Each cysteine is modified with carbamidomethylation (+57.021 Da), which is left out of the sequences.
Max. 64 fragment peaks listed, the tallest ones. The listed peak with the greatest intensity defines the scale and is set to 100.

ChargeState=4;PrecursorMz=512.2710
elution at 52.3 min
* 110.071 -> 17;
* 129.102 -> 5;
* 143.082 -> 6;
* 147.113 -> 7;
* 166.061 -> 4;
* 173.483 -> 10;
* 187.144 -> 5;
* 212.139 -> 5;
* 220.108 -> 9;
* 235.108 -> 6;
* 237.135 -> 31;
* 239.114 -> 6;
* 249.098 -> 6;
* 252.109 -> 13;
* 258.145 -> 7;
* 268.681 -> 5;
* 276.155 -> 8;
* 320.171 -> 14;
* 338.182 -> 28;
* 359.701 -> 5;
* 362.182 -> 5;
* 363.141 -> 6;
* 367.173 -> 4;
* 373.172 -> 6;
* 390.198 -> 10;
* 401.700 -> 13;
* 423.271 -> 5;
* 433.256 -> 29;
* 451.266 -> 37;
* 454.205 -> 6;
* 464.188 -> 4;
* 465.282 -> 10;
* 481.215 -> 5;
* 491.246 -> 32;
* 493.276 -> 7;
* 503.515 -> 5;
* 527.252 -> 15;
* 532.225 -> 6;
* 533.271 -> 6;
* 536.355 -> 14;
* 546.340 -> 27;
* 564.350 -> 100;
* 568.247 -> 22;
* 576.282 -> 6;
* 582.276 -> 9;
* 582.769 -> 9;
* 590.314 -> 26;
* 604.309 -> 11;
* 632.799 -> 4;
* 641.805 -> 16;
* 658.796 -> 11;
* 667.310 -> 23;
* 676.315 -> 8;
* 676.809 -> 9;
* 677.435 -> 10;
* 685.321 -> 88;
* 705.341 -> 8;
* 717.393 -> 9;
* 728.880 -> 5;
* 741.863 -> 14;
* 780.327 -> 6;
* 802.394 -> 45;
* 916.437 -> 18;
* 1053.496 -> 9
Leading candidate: VHTILISTQHNPDVTNEK [secure, 99%]
PTMs: none
Precursor error: +0.4 ppm
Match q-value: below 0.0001
Protein's organism: Chlamydomonas reinhardtii
Measured neutral mass: 2045.055 Da
Order taken from the database: V1-H2, T8-Q9
Annotated peaks: immonium H (110.071); y1-H2O (129.102); y1 (147.113); b2 (237.135); int. HT (239.114); int. HN (252.109); y2-H2O (258.145); y2 (276.155); b3-H2O (320.171); b3 (338.182); int. TQH (367.173); y3-NH3 (373.172); y3 (390.198); y7++ (401.700); a4 (423.271); b4 (451.266); int. STQH (454.205); int. HNPD (464.188); int. HTIL (465.282); int. TQHN (481.215); y4 (491.246); y9++ (527.252); a5 (536.355); b5-H2O (546.340); b5 (564.350); y10-H2O++ (582.276); y10-NH3++ (582.769); y5 (590.314); y11-H2O++ (632.799); y11++ (641.805); y12-H2O++ (676.315); y12-NH3++ (676.809); b6 (677.435); y12++ (685.321); y6 (705.341); b13++ (728.880); y13++ (741.863); y7 (802.394); y8 (916.437); y9 (1053.496)

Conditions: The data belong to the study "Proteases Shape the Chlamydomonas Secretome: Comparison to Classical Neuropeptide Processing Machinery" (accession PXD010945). Organism of origin: Chlamydomonas reinhardtii. Soluble secretome of mating Chlamydomonas reinhardtii gametes (plus and minus mixed) was analysed to find proteases and cleaved extracellular matrix proteins such as pherophorins. Proteins were fractionated by SDS-PAGE gel slices and identified by LC-MS/MS. Runs are replicate secretome preparations without a comparison between conditions. Enzyme used for proteolysis: trypsin. The mass spectrometer used was Orbitrap Fusion, with HCD as the fragmentation method.